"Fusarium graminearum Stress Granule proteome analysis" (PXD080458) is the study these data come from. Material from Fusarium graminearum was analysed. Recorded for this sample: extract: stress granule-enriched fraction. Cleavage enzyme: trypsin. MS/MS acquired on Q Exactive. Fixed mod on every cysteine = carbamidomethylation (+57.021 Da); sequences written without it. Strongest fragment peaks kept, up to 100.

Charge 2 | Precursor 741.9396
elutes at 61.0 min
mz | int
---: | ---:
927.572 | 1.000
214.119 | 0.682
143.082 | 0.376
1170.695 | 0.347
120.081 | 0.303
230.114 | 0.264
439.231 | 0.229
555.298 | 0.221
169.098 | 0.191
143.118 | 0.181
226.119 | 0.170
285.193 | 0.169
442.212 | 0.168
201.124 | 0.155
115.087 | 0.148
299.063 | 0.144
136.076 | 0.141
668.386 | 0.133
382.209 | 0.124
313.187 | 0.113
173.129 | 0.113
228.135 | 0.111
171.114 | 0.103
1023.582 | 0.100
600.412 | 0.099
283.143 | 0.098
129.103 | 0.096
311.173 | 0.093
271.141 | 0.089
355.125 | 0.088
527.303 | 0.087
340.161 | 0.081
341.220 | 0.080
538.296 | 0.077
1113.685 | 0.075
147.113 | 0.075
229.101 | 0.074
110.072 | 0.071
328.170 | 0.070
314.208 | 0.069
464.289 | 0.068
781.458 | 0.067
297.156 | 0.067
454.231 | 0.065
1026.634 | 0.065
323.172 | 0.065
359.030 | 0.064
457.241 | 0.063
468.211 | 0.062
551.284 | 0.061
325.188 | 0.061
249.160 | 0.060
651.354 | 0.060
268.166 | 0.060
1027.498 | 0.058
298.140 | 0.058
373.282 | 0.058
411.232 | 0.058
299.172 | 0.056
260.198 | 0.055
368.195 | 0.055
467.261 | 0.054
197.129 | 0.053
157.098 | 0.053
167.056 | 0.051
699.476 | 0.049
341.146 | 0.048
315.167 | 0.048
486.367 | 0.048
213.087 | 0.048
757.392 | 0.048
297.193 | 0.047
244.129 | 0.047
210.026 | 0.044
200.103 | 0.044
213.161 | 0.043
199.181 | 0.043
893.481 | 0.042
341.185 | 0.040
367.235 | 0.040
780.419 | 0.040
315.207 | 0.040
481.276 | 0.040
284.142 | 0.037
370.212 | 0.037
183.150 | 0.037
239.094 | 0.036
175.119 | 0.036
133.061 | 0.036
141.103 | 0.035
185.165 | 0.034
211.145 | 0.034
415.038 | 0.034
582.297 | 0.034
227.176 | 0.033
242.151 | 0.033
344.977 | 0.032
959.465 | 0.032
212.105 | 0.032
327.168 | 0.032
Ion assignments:
* 147.113 = y1 +K
* 260.198 = y2 +L
* 373.282 = y3 +L
* 486.367 = y4 +I
* 600.412 = y5 +N
* 699.476 = y6 +V
* 927.572 = y8 +PM
* 464.289 = y8(2+)
* 1026.634 = y9 +V
* 1170.695 = y11 +GS
* 143.082 = b2 +AA
* 214.119 = b3 +A
* 313.187 = b4 +V
* 370.212 = b5 +G
* 457.241 = b6 +S
* 129.103 = y1-H2O
* 439.231 = b6-H2O
* 538.296 = b7-H2O
* 115.087 = a2
* 285.193 = a4
* 226.119 = internal-VGS-H2O
* 228.135 = internal-AVG
* 242.151 = internal-AAV
* 244.129 = internal-VGS
* 299.172 = internal-AAVG
* 315.167 = internal-AVGS
* 328.170 = internal-VPM
* 341.185 = internal-GSVP
* 341.220 = internal-NIL
* 442.212 = internal-PMVN
* 555.298 = internal-PMVNI
* 668.386 = internal-PMVNIL
Top hit: AAAVGSVPMVNILLK, probability 99%
Modified residues: none
Monoisotopic mass: 1481.8640 Da
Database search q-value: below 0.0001
From protein: Uncharacterized protein (FUG_LOCUS580614, A0A2H3FU75)
Species: Gibberella zeae
Precursor neutral mass: 1481.865 Da
Order taken from the database: P8-M9